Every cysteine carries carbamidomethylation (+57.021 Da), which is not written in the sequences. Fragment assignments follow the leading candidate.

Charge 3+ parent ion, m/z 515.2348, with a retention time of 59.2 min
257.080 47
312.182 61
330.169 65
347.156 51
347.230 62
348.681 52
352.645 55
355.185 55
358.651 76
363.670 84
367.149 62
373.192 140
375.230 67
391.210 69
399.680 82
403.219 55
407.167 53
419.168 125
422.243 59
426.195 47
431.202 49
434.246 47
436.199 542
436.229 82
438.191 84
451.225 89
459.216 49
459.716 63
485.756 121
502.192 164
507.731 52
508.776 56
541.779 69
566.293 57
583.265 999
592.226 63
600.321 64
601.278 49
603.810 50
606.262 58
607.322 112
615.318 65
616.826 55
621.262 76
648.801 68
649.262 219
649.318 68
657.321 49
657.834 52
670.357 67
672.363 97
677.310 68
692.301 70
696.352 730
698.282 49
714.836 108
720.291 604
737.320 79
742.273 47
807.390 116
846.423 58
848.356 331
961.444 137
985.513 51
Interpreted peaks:
y4 583.265
y5 696.352
b6 720.291
y3 436.199
b7 848.356
b5 649.262
b4 502.192
b8 961.444
y3-NH3 419.168
y6-NH3 807.390
y11++ 714.836
a5 621.262
a6 692.301
y10-NH3++ 648.801
y5++ 348.681
y10++ 657.321
Match: DDDRFAQLFCTR
Assignment confidence: very high
Formula: C65H98N20O22S
Mass error: -3.9 ppm
Share of listed intensity explained: 58%
Cleavages seen: 8 of 11
Measured neutral mass: 1542.683 Da
Stretches of unproven order: D3-R4, C10-R12

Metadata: The sample was taken from Adineta vaga. Conditions of this sample: material: whole animal soluble protein extract. The peptides come from proteins digested with trypsin. Spectra from timsTOF Pro.